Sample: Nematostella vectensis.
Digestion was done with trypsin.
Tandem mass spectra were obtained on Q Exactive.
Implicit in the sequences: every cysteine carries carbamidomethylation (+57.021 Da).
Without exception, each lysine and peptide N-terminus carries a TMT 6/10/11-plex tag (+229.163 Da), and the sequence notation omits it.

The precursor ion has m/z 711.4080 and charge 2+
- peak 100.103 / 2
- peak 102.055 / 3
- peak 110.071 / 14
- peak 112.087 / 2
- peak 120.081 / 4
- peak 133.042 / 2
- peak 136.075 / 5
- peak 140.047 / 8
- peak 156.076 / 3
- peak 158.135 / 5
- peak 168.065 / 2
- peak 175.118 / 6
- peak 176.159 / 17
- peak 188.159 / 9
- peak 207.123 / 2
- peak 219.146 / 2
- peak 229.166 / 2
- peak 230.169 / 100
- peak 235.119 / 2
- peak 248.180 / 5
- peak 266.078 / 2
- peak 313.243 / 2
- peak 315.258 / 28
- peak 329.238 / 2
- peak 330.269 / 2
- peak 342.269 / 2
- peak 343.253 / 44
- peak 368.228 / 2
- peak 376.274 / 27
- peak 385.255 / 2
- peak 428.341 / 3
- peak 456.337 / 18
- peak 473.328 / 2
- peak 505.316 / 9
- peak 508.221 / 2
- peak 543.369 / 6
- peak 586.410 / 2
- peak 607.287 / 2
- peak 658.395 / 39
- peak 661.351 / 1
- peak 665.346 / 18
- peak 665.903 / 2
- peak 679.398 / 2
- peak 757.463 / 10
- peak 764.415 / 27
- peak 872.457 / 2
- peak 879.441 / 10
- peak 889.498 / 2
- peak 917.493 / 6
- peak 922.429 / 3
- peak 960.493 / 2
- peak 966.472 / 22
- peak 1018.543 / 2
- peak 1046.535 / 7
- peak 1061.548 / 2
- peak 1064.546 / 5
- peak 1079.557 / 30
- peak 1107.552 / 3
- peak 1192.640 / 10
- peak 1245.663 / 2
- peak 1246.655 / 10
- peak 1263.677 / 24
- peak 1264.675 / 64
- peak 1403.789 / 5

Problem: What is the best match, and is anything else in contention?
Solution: ILSDVCEK (confidence 0.99)

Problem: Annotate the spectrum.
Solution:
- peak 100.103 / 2 unassigned
- peak 102.055 / 3 immonium E
- peak 110.071 / 14 unassigned
- peak 112.087 / 2 unassigned
- peak 120.081 / 4 unassigned
- peak 133.042 / 2 immonium C(cam)
- peak 136.075 / 5 unassigned
- peak 140.047 / 8 unassigned
- peak 156.076 / 3 unassigned
- peak 158.135 / 5 unassigned
- peak 168.065 / 2 unassigned
- peak 175.118 / 6 unassigned
- peak 176.159 / 17 unassigned
- peak 188.159 / 9 unassigned
- peak 207.123 / 2 unassigned
- peak 219.146 / 2 unassigned
- peak 229.166 / 2 unassigned
- peak 230.169 / 100 whole tag
- peak 235.119 / 2 unassigned
- peak 248.180 / 5 unassigned
- peak 266.078 / 2 unassigned
- peak 313.243 / 2 unassigned
- peak 315.258 / 28 a1
- peak 329.238 / 2 unassigned
- peak 330.269 / 2 unassigned
- peak 342.269 / 2 unassigned
- peak 343.253 / 44 b1
- peak 368.228 / 2 unassigned
- peak 376.274 / 27 y1
- peak 385.255 / 2 unassigned
- peak 428.341 / 3 a2
- peak 456.337 / 18 b2
- peak 473.328 / 2 unassigned
- peak 505.316 / 9 y2
- peak 508.221 / 2 unassigned
- peak 543.369 / 6 b3
- peak 586.410 / 2 unassigned
- peak 607.287 / 2 unassigned
- peak 658.395 / 39 b4
- peak 661.351 / 1 unassigned
- peak 665.346 / 18 y3
- peak 665.903 / 2 unassigned
- peak 679.398 / 2 unassigned
- peak 757.463 / 10 b5
- peak 764.415 / 27 y4
- peak 872.457 / 2 unassigned
- peak 879.441 / 10 y5
- peak 889.498 / 2 a6
- peak 917.493 / 6 b6
- peak 922.429 / 3 unassigned
- peak 960.493 / 2 unassigned
- peak 966.472 / 22 y6
- peak 1018.543 / 2 a7
- peak 1046.535 / 7 b7
- peak 1061.548 / 2 y7-H2O
- peak 1064.546 / 5 unassigned
- peak 1079.557 / 30 y7
- peak 1107.552 / 3 unassigned
- peak 1192.640 / 10 unassigned
- peak 1245.663 / 2 unassigned
- peak 1246.655 / 10 unassigned
- peak 1263.677 / 24 unassigned
- peak 1264.675 / 64 unassigned
- peak 1403.789 / 5 unassigned